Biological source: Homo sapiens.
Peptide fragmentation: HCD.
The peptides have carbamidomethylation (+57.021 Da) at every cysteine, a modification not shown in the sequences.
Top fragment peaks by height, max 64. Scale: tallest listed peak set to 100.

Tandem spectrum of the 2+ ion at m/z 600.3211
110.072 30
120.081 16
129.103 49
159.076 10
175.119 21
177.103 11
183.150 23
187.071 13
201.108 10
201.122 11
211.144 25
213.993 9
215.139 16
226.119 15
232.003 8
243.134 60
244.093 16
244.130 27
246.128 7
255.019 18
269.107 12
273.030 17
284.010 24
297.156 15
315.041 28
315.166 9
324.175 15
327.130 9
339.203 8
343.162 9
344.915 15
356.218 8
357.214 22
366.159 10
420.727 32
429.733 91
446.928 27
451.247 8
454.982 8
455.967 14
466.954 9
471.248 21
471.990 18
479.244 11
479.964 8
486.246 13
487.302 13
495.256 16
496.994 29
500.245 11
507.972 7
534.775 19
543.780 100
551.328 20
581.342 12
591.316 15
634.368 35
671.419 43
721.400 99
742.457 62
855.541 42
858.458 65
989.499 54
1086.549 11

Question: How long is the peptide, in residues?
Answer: Peptide length = 10 residues.

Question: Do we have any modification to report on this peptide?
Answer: The answer is no.

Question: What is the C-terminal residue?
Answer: Arginine, symbol R.

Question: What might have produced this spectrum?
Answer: LPMHSFAQLR
Confidence: 0.99

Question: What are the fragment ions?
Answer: 110.072 = Imm-H | 120.081 = Imm-F | 175.119 = y1 | 183.150 = a2 | 211.144 = b2 | 269.107 = MH internal | 324.175 = b3-18 | 366.159 = PMH internal | 420.727 = y7-18^2+ | 429.733 = y7^2+ | 451.247 = a4 | 479.244 = b4 | 486.246 = y8-18^2+ | 487.302 = y4 | 495.256 = y8^2+ | 534.775 = y9-18^2+ | 543.780 = y9^2+ | 591.316 = precursor-18^2+ | 634.368 = y5 | 721.400 = y6 | 858.458 = y7 | 989.499 = y8 | 1086.549 = y9

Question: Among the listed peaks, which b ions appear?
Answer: b2 and b4.